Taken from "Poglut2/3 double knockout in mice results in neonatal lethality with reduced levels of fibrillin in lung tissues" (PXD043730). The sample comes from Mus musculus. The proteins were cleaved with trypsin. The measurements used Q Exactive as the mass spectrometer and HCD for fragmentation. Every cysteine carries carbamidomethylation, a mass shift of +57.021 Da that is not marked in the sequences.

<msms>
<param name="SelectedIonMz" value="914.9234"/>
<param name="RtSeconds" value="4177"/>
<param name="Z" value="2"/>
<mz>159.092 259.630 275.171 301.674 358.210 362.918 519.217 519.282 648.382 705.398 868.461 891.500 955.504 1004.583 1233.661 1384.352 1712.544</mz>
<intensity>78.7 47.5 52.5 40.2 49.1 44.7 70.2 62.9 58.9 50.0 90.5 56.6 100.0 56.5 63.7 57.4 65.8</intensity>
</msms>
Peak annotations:
- y9, 955.504
- y8, 868.461
- immonium W, 159.092
- y6, 648.382
- y9-CH4SO, 891.500
- y10-CH4SO, 1004.583
- y3, 275.171
- y7, 705.398
- y4-CH4SO, 358.210
Leading candidate: WGGCADNLSYGLLM[Oxidation]GAK
Chance of being right: 90%
Elemental formula: C79H121N21O25S2; Theoretical neutral mass: 1827.8284 Da; Precursor error: +2.1 ppm; Matched intensity: 57%; Backbone bonds with an ion: 5 of 16; Species: Mus musculus; Stretches of unproven order: W1-L8, L12-M14, G15-K17